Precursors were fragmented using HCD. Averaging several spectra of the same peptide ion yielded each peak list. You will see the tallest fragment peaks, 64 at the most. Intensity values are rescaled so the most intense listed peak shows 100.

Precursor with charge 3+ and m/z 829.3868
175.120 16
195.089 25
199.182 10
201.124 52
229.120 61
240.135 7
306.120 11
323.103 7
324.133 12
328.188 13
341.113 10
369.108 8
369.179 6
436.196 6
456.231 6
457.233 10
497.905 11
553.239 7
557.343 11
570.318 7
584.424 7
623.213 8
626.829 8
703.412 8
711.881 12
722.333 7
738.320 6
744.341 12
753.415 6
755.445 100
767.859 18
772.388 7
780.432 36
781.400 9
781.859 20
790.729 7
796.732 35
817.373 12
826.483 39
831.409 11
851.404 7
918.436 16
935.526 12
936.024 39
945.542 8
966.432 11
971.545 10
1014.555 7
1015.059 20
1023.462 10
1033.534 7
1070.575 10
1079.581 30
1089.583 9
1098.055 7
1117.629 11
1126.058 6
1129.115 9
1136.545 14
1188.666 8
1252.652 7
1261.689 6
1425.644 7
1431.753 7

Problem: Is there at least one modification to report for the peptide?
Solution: Yes. To be listed: phosphorylation on S13.

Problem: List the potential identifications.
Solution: HGETQANIDGLYS[Phospho]GHAPTPLTAR (confident, 99%)

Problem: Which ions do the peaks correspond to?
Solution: 175.120: y1 | 195.089: b2 | 201.124: internal-ID-CO | 229.120: internal-ID | 306.120: b3-H2O | 324.133: b3 | 553.239: b5 | 557.343: y5 | 626.829: y12-H3PO4++ | 711.881: y14-H3PO4++ | 738.320: b7 | 755.445: y7 | 781.859: b15-H3PO4++ | 796.732: parent-H3PO4+++ | 817.373: b16-H3PO4++ | 826.483: y8 | 851.404: b8 | 966.432: b9 | 1023.462: b10 | 1089.583: y11-H3PO4 | 1126.058: y22-H3PO4++ | 1136.545: b11 | 1252.652: y12-H3PO4 | 1425.644: b14-H3PO4

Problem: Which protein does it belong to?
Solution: Adenosylcobalamin/alpha-ribazole phosphatase (cobC, P52086), residues 8 to 30.

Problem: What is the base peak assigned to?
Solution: Identity of m/z 755.445: y7 - the last 7 residues (PTPLTAR), charge 1+.

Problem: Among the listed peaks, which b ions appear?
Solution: b2, b3, b5, b7, b8, b9, b10 and b11.